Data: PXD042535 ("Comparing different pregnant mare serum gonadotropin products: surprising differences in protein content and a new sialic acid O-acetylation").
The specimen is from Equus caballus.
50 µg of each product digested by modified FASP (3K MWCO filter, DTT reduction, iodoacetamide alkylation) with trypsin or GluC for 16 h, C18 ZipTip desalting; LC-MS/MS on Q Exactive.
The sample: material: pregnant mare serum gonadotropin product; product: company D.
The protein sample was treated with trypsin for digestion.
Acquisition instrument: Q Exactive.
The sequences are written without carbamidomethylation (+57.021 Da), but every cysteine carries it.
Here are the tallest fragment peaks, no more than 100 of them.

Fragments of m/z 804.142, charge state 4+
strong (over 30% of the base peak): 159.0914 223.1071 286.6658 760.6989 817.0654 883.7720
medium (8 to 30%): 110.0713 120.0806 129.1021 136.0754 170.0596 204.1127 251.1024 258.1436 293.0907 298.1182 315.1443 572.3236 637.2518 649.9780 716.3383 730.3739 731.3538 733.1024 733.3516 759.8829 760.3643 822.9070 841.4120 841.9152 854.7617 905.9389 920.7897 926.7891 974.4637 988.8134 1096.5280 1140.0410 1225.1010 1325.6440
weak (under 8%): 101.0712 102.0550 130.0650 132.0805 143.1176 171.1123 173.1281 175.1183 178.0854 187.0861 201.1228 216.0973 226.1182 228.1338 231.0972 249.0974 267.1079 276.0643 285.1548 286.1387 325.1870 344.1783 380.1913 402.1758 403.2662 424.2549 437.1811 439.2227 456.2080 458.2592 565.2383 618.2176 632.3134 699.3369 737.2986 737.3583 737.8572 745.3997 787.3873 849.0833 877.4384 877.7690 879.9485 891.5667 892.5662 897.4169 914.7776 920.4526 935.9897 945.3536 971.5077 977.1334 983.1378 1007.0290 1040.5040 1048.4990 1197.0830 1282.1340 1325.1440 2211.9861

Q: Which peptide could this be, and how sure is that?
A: SYWQSLGISPFHEYAEVVFTANDSGPRR, 99%

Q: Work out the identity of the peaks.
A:
m/z 159.09: Imm-W
m/z 223.11: a(2)
m/z 760.70: y(20) 3+ isotope
m/z 883.77: y(24) 3+
m/z 286.67: y(5) 2+
m/z 817.07: y(22) 3+
m/z 1096.53: y(19) 2+
m/z 760.36: y(20) 3+
m/z 315.14: internal-WQ
m/z 731.35: y(19) 3+
m/z 136.08: Imm-Y
m/z 1140.04: y(20) 2+
m/z 854.76: y(23) 3+
m/z 120.08: Imm-F
m/z 905.94: y(16) 2+
m/z 841.92: y(15) 2+ isotope
m/z 251.10: b(2)
m/z 1225.10: y(22) 2+
m/z 258.14: internal-SLG
m/z 974.46: y(17) 2+
m/z 841.41: y(15) 2+
m/z 649.98: y(17) 3+
m/z 759.88: y(14) 2+
m/z 1325.64: y(24) 2+ isotope
m/z 110.07: Imm-H
m/z 572.32: y(5)
m/z 101.07: Imm-Q
m/z 173.13: internal-SL-CO
m/z 249.10: internal-HE-H2O
m/z 267.11: internal-HE
m/z 143.12: internal-LG-CO
m/z 437.18: b(3)
m/z 201.12: internal-SL
m/z 344.18: y(6) 2+
m/z 171.11: internal-LG
m/z 1325.14: y(24) 2+
m/z 175.12: y(1)
m/z 402.18: internal-WQS
m/z 216.10: internal-QS
m/z 102.06: Imm-E
m/z 565.24: b(4)
m/z 897.42: y(16)-NH3 2+